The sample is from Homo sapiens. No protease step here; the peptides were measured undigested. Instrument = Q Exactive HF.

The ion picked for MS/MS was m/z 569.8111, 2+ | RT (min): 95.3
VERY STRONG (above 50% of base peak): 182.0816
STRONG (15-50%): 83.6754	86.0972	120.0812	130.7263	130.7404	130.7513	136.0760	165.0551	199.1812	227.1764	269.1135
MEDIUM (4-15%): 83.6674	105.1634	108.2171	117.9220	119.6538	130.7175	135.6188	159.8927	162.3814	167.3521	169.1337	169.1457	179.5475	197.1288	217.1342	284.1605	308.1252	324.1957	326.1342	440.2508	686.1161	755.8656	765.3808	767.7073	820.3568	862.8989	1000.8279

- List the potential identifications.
  ILFPVSGVGSY - 0.99

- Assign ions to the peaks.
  {"immonium L/I": 86.0972, "immonium F": 120.0812, "immonium Y": 136.0760, "internal PV-28": 169.1337, "y1": 182.0816, "internal PV": 197.1288, "a2": 199.1812, "b2": 227.1764, "y2": 269.1135, "internal PVS": 284.1605, "y3-18": 308.1252, "y3": 326.1342, "internal PVSGV": 440.2508, "y8": 765.3808}

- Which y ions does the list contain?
  y1, y2, y3 and y8.

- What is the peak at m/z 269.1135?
  m/z 269.1135 is due to y2, that is, the last 2 residues (SY), charge 1+.

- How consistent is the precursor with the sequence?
  The error is +0.6 ppm, given a calculated m/z of 569.8108.